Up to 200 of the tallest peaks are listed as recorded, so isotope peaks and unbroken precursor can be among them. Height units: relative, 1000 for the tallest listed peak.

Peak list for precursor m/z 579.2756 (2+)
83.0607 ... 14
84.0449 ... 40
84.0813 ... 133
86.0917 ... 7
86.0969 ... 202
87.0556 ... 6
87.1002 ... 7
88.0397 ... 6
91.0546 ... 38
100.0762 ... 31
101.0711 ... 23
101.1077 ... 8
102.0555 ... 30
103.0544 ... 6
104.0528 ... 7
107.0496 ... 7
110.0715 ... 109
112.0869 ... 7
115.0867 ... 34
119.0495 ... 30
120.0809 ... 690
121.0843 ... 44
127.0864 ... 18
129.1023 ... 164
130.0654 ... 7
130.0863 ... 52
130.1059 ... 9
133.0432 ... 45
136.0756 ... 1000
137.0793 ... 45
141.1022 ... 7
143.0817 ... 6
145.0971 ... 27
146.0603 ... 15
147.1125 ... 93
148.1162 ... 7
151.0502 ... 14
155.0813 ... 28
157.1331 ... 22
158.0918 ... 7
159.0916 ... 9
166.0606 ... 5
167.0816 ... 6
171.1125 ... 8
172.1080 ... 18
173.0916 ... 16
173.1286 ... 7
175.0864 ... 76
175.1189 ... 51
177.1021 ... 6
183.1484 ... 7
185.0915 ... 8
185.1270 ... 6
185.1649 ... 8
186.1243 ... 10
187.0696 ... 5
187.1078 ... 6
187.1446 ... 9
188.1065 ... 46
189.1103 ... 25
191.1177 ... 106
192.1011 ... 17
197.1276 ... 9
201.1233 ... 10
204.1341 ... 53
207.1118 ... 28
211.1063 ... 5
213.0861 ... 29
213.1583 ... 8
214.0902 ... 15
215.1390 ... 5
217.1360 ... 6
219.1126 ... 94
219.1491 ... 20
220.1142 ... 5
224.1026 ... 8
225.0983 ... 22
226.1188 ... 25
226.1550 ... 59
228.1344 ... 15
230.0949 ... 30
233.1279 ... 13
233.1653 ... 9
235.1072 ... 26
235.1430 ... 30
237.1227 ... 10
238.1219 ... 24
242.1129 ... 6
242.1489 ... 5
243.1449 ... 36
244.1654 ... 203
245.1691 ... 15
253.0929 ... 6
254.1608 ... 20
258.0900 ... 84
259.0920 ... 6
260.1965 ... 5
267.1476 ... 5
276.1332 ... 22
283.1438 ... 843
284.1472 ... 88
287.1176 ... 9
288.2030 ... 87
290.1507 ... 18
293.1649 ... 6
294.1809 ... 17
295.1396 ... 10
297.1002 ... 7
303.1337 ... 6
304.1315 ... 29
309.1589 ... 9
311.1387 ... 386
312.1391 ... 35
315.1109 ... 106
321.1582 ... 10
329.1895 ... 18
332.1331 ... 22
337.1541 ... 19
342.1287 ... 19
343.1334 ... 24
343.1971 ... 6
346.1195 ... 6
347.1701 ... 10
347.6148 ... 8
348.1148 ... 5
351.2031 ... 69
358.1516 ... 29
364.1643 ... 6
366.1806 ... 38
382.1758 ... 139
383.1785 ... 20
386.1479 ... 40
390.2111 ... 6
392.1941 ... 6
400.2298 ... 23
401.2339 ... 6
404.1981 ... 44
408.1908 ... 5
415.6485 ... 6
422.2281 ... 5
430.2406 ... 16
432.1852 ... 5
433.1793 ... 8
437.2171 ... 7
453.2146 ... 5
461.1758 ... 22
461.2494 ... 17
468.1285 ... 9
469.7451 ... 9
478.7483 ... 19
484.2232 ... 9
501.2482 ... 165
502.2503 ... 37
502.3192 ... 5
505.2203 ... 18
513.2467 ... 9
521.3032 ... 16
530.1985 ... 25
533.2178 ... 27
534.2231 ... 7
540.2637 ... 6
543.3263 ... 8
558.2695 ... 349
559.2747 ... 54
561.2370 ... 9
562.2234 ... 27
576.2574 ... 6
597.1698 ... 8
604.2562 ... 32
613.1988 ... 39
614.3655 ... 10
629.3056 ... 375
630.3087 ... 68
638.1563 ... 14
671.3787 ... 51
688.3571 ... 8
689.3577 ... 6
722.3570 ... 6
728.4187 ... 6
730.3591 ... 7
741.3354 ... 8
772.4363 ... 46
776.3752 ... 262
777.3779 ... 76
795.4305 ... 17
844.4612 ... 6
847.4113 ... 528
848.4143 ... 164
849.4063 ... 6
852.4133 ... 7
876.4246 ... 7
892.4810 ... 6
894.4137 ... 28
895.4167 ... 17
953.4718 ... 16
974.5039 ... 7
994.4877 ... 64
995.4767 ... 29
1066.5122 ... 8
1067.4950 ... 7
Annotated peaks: y1 147.1125; y2 244.1654; y3 404.1981; y4 501.2482; y5 558.2695; y6 629.3056; y7 776.3752; y8 847.4113; y9 994.4877; b2 311.1387; b3 382.1758; y1-H2O 129.1023; y1-NH3 130.0863; y2-H2O 226.1550; y4-NH3 484.2232; b3-H2O 364.1643; a2 283.1438; int(GP-CO) 127.0864; int(GP) 155.0813; int(FA-CO) 191.1177; int(FA) 219.1126; int(AGP) 226.1188; int(PC[Carbamidomethyl]-CO) 230.0949; int(PC[Carbamidomethyl]) 258.0900; int(FAG) 276.1332; int(AFA) 290.1507; int(GPC[Carbamidomethyl]) 315.1109; int(AFAG) 347.1701; int(FAF) 366.1806; int(AGPC[Carbamidomethyl]) 386.1479; int(FAFA) 437.2171; K-NH3 immonium 84.0813; K immonium 101.1077; F immonium 120.0809; C(cam) immonium 133.0432; Y immonium 136.0756; F immonium 13C 121.0843; y1-H2O 13C 130.1059; Y immonium 13C 137.0793; y1 13C 148.1162; int(FA) 13C 220.1142; y2 13C 245.1691; int(PC[Carbamidomethyl]) 13C 259.0920; a2 13C 284.1472; b2 13C 312.1391; b3 13C 383.1785; y4 13C 502.2503; y5 13C 559.2747; y6 13C 630.3087; y7 13C 777.3779; y8 13C 848.4143
Leading candidate: YFAFAGPC[Carbamidomethyl]PK
Certainty: secure, 99%
Not ruled out: -
Modifications: carbamidomethylation on C8
Calculated monoisotopic mass: 1156.5376 Da
Intensity explained: 72%
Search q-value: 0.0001
Protein match: Choline transporter-like 1 (Ctl1, Q17JQ7)
Residues: 148-157
Taxon: Aedes aegypti
Measured neutral mass: 1156.537 Da
Order taken from the database: none

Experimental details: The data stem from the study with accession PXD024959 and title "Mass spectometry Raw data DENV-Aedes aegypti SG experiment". The study's record names Aedes aegypti and Dengue virus. Proteolysis was carried out with trypsin.